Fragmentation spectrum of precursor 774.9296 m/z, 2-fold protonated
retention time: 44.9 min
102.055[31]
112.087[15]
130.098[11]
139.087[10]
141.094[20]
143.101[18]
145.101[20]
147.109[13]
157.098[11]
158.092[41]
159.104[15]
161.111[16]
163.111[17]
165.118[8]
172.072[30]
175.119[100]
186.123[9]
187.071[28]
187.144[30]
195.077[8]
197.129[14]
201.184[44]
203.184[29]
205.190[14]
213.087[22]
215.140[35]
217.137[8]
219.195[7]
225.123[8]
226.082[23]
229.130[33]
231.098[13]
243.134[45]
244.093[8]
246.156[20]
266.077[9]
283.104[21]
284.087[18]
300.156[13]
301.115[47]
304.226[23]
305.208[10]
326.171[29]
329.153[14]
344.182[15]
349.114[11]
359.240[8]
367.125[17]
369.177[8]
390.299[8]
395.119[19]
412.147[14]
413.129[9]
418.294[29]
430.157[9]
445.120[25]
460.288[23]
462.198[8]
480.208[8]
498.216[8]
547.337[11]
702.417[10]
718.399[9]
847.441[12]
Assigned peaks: 175.119 y1 +R; 246.156 y2 +A; 359.240 y3 +I; 460.288 y4 +T; 702.417 y6 +IE; 418.294 b1 +[iTRAQ8plex]-L; 547.337 b2 +E; 718.399 b4 +NG; 847.441 b5 +E; 158.092 y1-17; 229.130 y2-17; 390.299 a1; 283.104 internal-ENG-18; 300.156 internal-GEI; 301.115 internal-ENG; 326.171 internal-IET-18; 344.182 internal-IET; 430.157 internal-ENGE; 102.055 immonium E; 112.087 immonium R-17; 305.208 cleaved tag
Proposed peptide: [iTRAQ8plex]-LENGEIETIAR
Probability: 99%
Molecular formula: C59[13C]7H113N18[15N]O23
Theoretical neutral mass: 1547.8462 Da
Matched intensity: 40%
Bonds covered: 8 of 10
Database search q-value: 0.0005
Measured neutral mass: 1547.845 Da

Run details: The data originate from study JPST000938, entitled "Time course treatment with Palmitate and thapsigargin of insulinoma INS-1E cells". The biological source of the sample is Rattus rattus. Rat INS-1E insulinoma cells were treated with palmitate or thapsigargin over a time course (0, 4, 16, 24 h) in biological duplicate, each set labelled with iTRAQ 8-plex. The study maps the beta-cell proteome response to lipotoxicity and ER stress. The sample: material: INS-1E insulinoma cells; strain: INS-1E. Proteolysis: trypsin. Instrument = LTQ Orbitrap Velos; fragmentation = HCD.